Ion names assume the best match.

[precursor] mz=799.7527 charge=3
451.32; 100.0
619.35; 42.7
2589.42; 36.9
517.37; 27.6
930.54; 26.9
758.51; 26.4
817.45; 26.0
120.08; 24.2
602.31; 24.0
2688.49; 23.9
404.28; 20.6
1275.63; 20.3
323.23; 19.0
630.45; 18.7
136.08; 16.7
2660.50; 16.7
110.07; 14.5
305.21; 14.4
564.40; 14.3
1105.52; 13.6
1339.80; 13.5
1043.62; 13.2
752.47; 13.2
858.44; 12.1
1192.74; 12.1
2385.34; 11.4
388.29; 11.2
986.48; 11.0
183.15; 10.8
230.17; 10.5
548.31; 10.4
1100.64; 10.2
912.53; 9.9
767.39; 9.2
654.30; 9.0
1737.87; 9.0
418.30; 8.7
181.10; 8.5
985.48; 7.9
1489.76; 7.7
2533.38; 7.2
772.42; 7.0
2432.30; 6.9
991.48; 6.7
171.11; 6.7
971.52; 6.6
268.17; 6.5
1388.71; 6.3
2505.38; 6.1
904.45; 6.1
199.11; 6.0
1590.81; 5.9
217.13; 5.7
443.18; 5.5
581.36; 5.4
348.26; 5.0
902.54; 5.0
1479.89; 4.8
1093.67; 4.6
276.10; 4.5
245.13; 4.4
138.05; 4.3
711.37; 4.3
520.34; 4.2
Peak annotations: 451.32 [y1], 602.31 [y2], 772.42 [y4], 548.31 [b2], 619.35 [b3], 817.45 [b5], 930.54 [b6], 1043.62 [b7], 1100.64 [b8], 912.53 [b6-H2O], 902.54 [a6], 136.08 [imm(Y)], 305.21 [whole tag]
Interpretation: (+304.21)-GWAPTLIGYSM(+15.99)QGLC(+47.98)K(+304.21)
Estimated confidence: strong
Modified residues: a TMTpro tag on the N-terminus, oxidation on M11, trioxidation on C15 and a TMTpro tag on K16; Elemental formula: C94[13C]14H171N21[15N]4O31S2; Mass error: -0.1 ppm; Backbone bonds with an ion: 9 of 15; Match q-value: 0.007; From protein: Solute carrier family 25 member 3 (Slc25a3, P16036); Organism: Rattus norvegicus; Measured neutral mass: 2396.236 Da

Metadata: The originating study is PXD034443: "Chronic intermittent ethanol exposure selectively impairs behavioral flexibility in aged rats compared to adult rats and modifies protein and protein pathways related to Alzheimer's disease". organism=Rattus norvegicus. Cleavage enzyme: trypsin. Instrument: Q Exactive HF.